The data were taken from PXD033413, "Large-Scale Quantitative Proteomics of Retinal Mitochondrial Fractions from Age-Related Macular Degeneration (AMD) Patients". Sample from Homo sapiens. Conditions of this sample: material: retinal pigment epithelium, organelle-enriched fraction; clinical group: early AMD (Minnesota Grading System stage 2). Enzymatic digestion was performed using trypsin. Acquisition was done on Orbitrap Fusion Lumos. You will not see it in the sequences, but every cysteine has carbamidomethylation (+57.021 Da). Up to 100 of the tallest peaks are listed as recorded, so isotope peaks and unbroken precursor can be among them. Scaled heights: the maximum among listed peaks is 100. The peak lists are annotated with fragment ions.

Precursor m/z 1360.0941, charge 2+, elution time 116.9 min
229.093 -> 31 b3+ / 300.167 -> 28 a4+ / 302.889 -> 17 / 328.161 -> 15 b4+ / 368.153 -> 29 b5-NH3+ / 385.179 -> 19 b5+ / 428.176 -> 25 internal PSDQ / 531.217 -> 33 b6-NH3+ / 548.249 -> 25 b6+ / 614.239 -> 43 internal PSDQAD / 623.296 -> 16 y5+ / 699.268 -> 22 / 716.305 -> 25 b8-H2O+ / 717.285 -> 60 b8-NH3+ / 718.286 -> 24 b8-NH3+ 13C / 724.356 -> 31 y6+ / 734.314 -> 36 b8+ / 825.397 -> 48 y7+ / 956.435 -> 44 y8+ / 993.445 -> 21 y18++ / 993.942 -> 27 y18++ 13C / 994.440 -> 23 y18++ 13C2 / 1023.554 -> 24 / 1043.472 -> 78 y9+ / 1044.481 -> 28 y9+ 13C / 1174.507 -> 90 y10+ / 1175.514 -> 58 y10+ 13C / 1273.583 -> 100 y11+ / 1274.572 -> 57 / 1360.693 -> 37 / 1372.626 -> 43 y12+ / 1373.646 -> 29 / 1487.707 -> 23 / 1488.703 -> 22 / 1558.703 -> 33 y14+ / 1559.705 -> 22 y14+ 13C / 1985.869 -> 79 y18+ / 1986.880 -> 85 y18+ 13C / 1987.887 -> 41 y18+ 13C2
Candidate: GGNVGYGEPSDQADVVMSMTTDDFVK
P(correct): 0.99
PTMs: none; Formula: C114H175N29O44S2; Share of listed intensity explained: 85%; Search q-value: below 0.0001; Organism: Homo sapiens; Observed mass: 2718.174 Da